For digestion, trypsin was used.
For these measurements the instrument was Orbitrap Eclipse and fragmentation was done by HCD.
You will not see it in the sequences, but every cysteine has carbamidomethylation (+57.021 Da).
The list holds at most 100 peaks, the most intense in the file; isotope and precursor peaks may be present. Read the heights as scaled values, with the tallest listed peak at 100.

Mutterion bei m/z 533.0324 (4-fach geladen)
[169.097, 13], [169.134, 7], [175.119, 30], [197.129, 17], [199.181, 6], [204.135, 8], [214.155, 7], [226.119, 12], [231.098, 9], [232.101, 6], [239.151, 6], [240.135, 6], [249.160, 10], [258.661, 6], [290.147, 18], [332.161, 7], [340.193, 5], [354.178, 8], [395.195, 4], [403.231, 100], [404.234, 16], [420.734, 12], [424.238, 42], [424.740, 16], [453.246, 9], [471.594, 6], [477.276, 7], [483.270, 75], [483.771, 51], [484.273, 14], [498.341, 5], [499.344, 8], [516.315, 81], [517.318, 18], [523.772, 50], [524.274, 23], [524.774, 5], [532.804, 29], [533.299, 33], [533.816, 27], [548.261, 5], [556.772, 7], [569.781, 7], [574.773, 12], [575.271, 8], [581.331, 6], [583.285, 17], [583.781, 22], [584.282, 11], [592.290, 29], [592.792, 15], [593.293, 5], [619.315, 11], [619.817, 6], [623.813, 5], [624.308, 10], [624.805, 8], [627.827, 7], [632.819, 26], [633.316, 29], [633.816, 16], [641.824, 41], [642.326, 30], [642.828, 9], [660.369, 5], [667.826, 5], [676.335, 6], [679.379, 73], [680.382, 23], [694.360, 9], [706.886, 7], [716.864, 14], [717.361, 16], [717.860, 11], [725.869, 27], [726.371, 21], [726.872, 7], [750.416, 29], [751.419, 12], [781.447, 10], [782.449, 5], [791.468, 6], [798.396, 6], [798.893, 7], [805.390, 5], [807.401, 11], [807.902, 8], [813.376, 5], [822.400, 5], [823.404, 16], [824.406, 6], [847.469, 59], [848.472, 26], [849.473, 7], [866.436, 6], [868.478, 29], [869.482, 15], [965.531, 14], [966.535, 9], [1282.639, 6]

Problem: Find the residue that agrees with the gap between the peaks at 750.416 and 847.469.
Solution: The residue matching the gap of 97.053 is proline (P), residue mass 97.053.

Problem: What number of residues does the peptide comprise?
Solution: 19 residues long.

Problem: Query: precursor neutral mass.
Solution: The expression (m/z − 1.00728) × 4 evaluates to 2128.100 Da.

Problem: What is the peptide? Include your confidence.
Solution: QKNDDKTPQGAVPAYLLDR
Posterior probability: 99%

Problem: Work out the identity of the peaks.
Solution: 403.231 y3+, 516.315 y4+, 679.379 y5+, 847.469 y7+, 424.238 y7++, 641.824 b12++, 642.326 b12++ M+1, 175.119 y1+, 633.316 b12-NH3++, 750.416 y6+, 592.290 b11++, 725.869 b14++, 632.819 b12-H2O++, 848.472 y7+ M+1, 680.382 y5+ M+1, 583.781 b11-NH3++, 726.371 b14++ M+1, 290.147 y2+, 517.318 y4+ M+1, 583.285 b11-H2O++, 717.361 b14-NH3++, 633.816 b12-NH3++ M+1, 404.234 y3+ M+1, 424.740 y7++ M+1, 592.792 b11++ M+1, 716.864 b14-H2O++, 169.097 int. PA, 751.419 y6+ M+1, 226.119 int. PQ, 717.860 b14-NH3++ M+1, 584.282 b11-NH3++ M+1, 807.401 b15++, 642.828 b12++ M+2, 453.246 int. PQGAV, 354.178 b3-NH3+, 807.902 b15++ M+1, 556.772 b10++, 332.161 int. PAY, 798.893 b15-NH3++, 726.872 b14++ M+2, 849.473 y7+ M+2, 240.135 b2-NH3+, 239.151 b2-H2O+, 798.396 b15-H2O++, 258.661 y4++, 1282.639 b12+, 340.193 y5++, 593.293 b11++ M+2, 813.376 b7-NH3+, 548.261 b10-NH3++, 395.195 b11+++
Apparently also in the isolation window: VPSSLAYSLK (2+, m/z 532.80): 197.129 b2+, 581.331 y5+, 781.447 y7+, 868.478 y8+, 965.531 y9+